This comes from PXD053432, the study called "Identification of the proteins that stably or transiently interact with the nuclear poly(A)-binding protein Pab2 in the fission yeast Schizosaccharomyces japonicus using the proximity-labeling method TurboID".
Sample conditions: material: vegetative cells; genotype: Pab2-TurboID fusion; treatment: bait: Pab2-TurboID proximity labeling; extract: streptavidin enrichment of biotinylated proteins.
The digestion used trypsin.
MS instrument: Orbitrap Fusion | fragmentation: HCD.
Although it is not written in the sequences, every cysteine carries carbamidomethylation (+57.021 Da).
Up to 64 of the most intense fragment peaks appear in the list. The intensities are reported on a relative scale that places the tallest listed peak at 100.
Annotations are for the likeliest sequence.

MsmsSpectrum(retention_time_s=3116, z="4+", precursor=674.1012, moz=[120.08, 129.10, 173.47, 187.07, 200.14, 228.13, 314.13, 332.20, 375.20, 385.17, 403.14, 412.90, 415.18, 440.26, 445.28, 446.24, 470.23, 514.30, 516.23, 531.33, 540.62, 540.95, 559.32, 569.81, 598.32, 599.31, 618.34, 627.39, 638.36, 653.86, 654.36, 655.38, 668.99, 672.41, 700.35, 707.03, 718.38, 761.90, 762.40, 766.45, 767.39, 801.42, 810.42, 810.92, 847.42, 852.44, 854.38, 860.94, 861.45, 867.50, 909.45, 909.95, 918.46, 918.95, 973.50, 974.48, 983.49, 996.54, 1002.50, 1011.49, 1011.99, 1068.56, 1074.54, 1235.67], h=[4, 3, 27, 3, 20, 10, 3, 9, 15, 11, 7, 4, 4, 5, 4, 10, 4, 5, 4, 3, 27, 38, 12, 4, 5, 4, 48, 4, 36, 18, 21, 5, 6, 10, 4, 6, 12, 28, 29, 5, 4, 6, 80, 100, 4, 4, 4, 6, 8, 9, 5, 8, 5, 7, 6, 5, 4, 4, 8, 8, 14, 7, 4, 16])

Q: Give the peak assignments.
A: 440.26: y4, 638.36: y6, 766.45: y7, 867.50: y8, 996.54: y9, 569.81: y11²⁺, 1235.67: y12, 618.34: y12²⁺, 653.86: y13²⁺, 718.38: y14²⁺, 761.90: y15²⁺, 810.42: y16²⁺, 540.62: y16³⁺, 860.94: y17²⁺, 918.46: y18²⁺, 1011.49: y20²⁺, 228.13: b2, 375.20: b3, 446.24: b4, 559.32: b5, 672.41: b6, 973.50: b9, 1074.54: b10, 801.42: y16-H2O²⁺, 909.45: y18-H2O²⁺, 909.95: y18-NH3²⁺, 655.38: b6-NH3, 200.14: a2, 187.07: int GE, 314.13: int DTP, 332.20: int LFA, 385.17: int PSEA, 403.14: int GEDT, 415.18: int LGED, 445.28: int LFAL, 120.08: imm. F, 540.95: y16³⁺ iso1, 654.36: y13²⁺ iso1, 762.40: y15²⁺ iso1, 810.92: y16²⁺ iso1, 861.45: y17²⁺ iso1, 1011.99: y20²⁺ iso1

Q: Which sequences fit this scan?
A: NLFALLGEDTPSEAPAAETKPTPAPR [99%]

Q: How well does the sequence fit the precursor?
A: Theoretical m/z = 674.1000, thus error = +1.8 ppm.

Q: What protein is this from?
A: Serpine1 like protein (oga1, B6K6P6), residues 7 to 32.